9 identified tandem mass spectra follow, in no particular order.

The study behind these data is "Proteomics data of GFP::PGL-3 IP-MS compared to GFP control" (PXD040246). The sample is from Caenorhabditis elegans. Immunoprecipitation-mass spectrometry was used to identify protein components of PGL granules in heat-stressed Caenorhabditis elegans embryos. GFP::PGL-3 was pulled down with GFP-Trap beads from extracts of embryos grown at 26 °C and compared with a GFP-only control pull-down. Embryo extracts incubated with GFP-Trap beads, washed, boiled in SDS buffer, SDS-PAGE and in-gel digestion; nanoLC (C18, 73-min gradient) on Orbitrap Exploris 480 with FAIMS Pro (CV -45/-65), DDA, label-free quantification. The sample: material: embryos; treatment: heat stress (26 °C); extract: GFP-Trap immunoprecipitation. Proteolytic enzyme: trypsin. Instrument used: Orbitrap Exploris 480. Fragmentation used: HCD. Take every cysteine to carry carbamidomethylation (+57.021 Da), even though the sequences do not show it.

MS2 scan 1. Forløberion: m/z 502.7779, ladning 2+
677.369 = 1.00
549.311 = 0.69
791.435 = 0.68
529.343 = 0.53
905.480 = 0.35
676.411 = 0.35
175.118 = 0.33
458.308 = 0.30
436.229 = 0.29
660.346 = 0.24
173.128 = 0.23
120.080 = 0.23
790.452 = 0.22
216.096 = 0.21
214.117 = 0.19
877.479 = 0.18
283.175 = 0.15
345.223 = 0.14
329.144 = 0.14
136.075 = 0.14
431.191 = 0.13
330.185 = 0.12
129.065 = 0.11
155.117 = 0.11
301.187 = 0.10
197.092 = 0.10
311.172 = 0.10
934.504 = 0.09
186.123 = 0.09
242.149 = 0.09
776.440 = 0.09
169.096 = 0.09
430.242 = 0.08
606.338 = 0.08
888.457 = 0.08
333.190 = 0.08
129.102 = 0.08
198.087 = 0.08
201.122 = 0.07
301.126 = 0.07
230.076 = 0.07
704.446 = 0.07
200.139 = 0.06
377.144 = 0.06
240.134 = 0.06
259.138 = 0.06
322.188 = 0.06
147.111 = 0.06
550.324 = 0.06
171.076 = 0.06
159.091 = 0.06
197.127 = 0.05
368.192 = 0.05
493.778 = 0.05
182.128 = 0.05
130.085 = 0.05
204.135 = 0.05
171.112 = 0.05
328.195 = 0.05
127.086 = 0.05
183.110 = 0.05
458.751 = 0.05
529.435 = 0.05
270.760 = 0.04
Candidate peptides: {"VNDFALAVR": "almost certain"}
Mods: none
Observed mass: 1003.541 Da
Annotated peaks:
791.435 y7
529.343 y5
905.480 y8
676.411 y6
175.118 y1
458.308 y4
120.080 Imm-F
214.117 b2
345.223 y3
329.144 b3
197.092 b2-17
186.123 a2
888.457 y8-17
377.144 int. NDF
493.778 precursor-18^2
328.195 y3-17

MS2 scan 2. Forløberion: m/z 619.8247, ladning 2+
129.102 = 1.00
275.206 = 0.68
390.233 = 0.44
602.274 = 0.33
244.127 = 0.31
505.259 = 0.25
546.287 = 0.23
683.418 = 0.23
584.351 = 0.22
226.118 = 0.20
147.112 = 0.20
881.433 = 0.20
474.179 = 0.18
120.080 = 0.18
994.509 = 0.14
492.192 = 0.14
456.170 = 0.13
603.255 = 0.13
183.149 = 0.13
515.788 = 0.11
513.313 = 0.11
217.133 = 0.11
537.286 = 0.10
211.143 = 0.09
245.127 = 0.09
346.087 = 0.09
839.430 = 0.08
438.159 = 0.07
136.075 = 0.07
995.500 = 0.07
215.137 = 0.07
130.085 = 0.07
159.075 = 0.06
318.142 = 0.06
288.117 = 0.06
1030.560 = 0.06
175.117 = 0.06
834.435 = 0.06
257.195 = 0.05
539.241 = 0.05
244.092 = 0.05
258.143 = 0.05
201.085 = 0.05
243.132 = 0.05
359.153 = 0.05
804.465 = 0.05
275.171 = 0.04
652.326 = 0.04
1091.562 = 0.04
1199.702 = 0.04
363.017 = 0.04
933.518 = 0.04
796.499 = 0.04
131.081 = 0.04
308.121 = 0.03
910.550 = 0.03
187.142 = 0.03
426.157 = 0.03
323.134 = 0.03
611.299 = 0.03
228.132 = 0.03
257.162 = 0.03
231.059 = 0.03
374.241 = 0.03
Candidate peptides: {"FPLTQDYVQK": "almost certain"}
Mods: none
Observed mass: 1237.635 Da
Annotated peaks:
129.102 y1-18
546.287 y9^2
147.112 y1
881.433 y7
120.080 Imm-F
994.509 y8
217.133 a2
537.286 y9-18^2
245.127 b2
136.075 Imm-Y
130.085 y1-17
258.143 y2-17
275.171 y2
652.326 y5
1091.562 y9
257.162 y2-18
374.241 y3

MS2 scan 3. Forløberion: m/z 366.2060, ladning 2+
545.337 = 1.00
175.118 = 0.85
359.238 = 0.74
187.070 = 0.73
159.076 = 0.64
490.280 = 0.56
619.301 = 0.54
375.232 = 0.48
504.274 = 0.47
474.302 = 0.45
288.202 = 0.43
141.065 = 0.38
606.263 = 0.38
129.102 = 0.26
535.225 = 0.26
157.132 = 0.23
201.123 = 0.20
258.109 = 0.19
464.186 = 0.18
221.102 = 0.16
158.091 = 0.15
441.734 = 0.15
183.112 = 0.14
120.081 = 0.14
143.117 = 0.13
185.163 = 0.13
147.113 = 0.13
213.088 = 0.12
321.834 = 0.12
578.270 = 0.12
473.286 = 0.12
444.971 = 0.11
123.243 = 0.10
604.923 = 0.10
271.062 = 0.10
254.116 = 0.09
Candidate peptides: {"GEAVSIR": "highly likely"}
Mods: none
Observed mass: 730.397 Da
Annotated peaks:
545.337 y5
175.118 y1
187.070 b2
159.076 a2
375.232 y3
474.302 y4
288.202 y2
201.123 int. SI
258.109 b3
158.091 y1-17
183.112 int. SI-18

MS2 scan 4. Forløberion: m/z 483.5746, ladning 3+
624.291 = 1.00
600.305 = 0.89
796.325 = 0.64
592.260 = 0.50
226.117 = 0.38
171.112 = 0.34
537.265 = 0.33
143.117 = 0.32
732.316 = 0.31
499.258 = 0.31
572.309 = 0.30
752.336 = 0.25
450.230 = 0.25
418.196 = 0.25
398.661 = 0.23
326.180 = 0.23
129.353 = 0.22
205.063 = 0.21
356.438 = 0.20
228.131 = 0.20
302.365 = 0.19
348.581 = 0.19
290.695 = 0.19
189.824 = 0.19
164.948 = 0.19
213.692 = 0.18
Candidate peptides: {"RTPSGTPQSSTSSR": "highly likely"}
Mods: none
Observed mass: 1447.702 Da
Annotated peaks:
624.291 y6
600.305 b6
537.265 y5
499.258 b5
572.309 a6
450.230 y4

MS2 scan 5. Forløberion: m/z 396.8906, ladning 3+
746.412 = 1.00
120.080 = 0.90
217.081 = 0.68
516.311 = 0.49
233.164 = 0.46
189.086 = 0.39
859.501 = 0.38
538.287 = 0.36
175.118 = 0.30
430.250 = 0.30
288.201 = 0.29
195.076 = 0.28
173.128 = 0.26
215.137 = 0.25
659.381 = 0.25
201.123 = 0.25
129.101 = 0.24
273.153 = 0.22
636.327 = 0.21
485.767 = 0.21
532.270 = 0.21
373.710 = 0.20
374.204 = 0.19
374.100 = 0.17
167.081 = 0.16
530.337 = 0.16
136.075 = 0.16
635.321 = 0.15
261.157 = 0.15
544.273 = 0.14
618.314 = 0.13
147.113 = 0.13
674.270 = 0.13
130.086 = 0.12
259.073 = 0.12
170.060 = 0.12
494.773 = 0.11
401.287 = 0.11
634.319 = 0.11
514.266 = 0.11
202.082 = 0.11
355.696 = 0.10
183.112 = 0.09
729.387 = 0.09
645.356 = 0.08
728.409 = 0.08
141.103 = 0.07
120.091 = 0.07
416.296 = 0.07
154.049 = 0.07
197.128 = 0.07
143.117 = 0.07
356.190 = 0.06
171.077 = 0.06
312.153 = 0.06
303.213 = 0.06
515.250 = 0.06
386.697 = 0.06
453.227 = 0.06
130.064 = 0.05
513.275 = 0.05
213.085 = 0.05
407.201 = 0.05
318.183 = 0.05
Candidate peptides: {"LSEISENIRK": "almost certain"}
Mods: none
Observed mass: 1187.650 Da
Annotated peaks:
746.412 y6
859.501 y7
538.287 y9^2
430.250 y7^2
173.128 a2
659.381 y5
201.123 b2
129.101 y1-18
485.767 y8-18^2
373.710 y6^2
530.337 y4
147.113 y1
130.086 y1-17
494.773 y8^2
183.112 b2-18
729.387 y6-17
728.409 y6-18
416.296 y3
312.153 b3-18
303.213 y2
513.275 int. ENIR

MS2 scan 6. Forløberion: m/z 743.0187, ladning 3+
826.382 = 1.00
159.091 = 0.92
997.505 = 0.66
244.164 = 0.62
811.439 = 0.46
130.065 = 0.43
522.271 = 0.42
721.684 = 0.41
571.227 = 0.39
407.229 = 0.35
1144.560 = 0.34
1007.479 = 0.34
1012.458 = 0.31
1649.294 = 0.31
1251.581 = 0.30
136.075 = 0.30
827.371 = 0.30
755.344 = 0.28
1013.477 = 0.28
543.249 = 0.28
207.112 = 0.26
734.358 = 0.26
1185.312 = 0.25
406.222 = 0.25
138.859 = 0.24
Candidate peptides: {"SCSHVIAAWAM(ox)GEGPIHYPK": "highly likely"}
Mods: oxidation on M11
Observed mass: 2226.034 Da
Annotated peaks:
826.382 b8
159.091 Imm-W
997.505 y9
244.164 y2
811.439 y7
721.684 precursor-64^3
571.227 b5
407.229 y3
1012.458 b9
136.075 Imm-Y
755.344 b7
406.222 y7^2

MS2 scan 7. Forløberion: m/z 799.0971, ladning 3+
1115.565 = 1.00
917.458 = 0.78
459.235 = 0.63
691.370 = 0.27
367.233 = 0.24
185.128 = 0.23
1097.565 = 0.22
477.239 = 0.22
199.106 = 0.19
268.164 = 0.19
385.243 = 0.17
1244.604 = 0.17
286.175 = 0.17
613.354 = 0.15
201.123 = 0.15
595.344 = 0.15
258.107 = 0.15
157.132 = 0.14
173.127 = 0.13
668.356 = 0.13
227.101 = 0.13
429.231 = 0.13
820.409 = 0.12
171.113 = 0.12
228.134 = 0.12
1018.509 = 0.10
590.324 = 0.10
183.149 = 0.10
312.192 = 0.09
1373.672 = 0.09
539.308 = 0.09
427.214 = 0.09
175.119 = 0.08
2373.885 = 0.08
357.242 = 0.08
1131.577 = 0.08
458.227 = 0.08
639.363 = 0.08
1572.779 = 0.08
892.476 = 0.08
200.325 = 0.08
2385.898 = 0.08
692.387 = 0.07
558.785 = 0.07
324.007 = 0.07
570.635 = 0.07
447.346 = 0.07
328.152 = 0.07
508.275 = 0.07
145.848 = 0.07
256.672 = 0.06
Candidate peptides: {"ALTVLDPITVQEPTPETISTNR": "almost certain"}
Mods: none
Observed mass: 2394.269 Da
Annotated peaks:
1115.565 y10
917.458 y8
459.235 y8^2
691.370 y6
367.233 b4-18
185.128 b2
477.239 y4
199.106 int. PT
268.164 b3-18
385.243 b4
1244.604 y11
286.175 b3
613.354 b6
201.123 int. TV
595.344 b6-18
258.107 int. QE
157.132 a2
173.127 int. TV-28
668.356 int. PITVQE
227.101 int. EP
429.231 int. TVLD
820.409 y7
171.113 int. PT-28
228.134 int. VQ
1018.509 y9
590.324 y5
312.192 int. PIT
427.214 int. DPIT
175.119 y1
1572.779 y14
692.387 b7-18

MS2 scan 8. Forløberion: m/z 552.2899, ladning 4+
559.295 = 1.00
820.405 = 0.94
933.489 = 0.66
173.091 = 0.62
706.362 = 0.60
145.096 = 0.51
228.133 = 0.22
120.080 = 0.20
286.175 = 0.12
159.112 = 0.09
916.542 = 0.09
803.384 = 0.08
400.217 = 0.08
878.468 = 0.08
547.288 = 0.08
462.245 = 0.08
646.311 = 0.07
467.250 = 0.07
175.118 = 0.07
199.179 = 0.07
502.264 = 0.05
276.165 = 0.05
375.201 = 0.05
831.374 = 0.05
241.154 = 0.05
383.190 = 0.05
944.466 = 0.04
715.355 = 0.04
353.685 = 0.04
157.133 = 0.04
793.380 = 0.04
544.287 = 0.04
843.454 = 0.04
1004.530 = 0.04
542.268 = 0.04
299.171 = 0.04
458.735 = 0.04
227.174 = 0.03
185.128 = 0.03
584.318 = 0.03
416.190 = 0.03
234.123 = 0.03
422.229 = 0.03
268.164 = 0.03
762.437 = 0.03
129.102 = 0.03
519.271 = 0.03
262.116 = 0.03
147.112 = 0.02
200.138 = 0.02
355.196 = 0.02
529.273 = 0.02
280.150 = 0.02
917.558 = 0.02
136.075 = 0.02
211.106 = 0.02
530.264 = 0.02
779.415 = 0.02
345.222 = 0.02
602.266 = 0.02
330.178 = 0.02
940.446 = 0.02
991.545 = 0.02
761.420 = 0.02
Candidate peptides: {"RCEGVIKPNIVFFGEDLGR": "highly likely"}
Mods: only the fixed ones
Observed mass: 2205.130 Da
Annotated peaks:
120.080 Imm-F
462.245 b8-17^2
646.311 y6
175.118 y1
715.355 b6
793.380 y7
843.454 b7
584.318 b10^2
422.229 b7^2
345.222 y3
602.266 b5
940.446 y8

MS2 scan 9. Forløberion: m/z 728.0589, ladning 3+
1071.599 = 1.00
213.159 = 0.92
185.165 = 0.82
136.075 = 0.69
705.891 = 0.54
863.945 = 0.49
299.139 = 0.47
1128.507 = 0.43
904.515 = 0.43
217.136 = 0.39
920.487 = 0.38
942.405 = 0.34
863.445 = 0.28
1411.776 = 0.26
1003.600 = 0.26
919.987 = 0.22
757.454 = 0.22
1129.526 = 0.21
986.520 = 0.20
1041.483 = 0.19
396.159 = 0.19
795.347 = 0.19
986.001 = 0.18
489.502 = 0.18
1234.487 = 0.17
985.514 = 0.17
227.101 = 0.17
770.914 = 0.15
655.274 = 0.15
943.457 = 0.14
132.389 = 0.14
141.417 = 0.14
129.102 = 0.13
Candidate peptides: {"VLMIGEEPELPYNRPPLSK": "highly likely"}
Mods: none
Observed mass: 2181.155 Da
Annotated peaks:
1071.599 y9
213.159 b2
185.165 a2
136.075 Imm-Y
705.891 y12^2
863.945 y15^2 iso1
920.487 y16^2 iso1
863.445 y15^2
919.987 y16^2
985.514 y17^2
227.101 int. EP
129.102 y1-18